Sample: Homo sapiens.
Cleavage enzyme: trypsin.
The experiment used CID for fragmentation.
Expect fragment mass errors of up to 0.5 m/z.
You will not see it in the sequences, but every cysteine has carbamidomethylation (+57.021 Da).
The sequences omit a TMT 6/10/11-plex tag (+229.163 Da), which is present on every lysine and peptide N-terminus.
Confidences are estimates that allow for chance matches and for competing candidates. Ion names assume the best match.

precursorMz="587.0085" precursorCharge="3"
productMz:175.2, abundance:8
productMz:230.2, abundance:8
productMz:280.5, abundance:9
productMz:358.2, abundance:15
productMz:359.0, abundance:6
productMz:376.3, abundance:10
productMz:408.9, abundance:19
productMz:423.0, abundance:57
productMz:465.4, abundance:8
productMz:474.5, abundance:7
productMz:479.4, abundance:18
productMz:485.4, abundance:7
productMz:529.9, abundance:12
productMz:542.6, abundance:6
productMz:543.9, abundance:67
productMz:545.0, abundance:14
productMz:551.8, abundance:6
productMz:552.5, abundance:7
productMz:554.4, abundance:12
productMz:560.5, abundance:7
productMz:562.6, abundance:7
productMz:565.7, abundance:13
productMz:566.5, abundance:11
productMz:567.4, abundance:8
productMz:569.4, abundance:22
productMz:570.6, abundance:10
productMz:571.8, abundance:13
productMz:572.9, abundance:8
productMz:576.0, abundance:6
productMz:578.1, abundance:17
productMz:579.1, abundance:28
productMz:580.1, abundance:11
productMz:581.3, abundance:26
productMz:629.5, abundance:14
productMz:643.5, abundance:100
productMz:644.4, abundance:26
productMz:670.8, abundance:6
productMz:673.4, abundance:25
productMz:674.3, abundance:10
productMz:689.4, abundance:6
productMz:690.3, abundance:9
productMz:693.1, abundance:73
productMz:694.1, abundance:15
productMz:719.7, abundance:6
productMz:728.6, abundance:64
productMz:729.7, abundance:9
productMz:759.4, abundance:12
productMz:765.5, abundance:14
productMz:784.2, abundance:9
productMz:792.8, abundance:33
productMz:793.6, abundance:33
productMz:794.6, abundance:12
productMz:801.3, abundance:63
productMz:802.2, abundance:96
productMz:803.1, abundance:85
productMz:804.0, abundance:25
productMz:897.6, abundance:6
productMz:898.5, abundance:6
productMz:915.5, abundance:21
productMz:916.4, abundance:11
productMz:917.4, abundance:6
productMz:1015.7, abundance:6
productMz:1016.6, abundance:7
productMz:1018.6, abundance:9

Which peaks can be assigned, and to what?
* 175.2 = y1 +R
* 673.4 = y6
* 802.2 = y7 +E
* 915.5 = y8 +L
* 423.0 = b3++ +KQE
* 479.4 = b4++ +L
* 543.9 = b5++ +E
* 643.5 = b7++ +AQ
* 693.1 = b8++ +V
* 728.6 = b9++ +A
* 792.8 = b10++ +E
* 358.2 = b2++ or y3-NH3
* 581.3 = prec-H2O+++
* 674.3 = y6 M+1
* 916.4 = y8 M+1

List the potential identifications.
KQELEAQVAER
Confidence: near certain

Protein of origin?
Trichoplein keratin filament-binding protein (TCHP, Q9BT92), residues 434 to 444.